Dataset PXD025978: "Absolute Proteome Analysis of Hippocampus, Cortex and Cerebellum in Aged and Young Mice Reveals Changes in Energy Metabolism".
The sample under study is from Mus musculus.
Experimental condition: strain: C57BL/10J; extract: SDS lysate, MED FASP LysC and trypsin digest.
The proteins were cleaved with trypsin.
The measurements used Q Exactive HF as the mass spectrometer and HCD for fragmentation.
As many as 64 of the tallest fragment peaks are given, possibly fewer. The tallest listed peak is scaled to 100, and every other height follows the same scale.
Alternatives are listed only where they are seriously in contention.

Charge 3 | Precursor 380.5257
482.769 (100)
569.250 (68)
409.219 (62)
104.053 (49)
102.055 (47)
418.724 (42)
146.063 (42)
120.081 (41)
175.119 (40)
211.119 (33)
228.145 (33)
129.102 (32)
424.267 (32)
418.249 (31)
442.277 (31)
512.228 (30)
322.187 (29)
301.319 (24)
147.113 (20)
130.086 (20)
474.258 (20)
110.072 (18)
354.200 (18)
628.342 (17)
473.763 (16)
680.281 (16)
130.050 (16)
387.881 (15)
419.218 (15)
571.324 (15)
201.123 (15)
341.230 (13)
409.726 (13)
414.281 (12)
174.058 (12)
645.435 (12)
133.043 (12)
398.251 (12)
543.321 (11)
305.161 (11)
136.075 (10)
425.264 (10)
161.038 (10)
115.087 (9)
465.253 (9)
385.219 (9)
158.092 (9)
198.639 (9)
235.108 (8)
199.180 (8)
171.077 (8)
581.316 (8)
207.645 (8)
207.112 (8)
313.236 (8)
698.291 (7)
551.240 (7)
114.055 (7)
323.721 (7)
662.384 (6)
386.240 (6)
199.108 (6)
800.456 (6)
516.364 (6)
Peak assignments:
y1 +R	175.12
y2 +F	322.19
y3 +S	409.22
y4 +C	512.23
y5 +G	569.25
y6 +E	698.29
b2 +AR	228.15
b3 +L	341.23
b4 +T	442.28
b5 +E	571.32
b6 +G	628.34
y1-NH3	158.09
y2-NH3	305.16
y5-H2O	551.24
y6-H2O	680.28
b2-NH3	211.12
b4-H2O	424.27
a3	313.24
a4	414.28
a5	543.32
E immonium	102.06
F immonium	120.08
Assignment: ARLTEGCSFR - almost certain
Elemental formula: C47H78N16O15S
Precursor error: -0.0 ppm
Matched intensity: 45%
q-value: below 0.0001
Observed mass: 1138.555 Da
Stretches of unproven order: A1-R2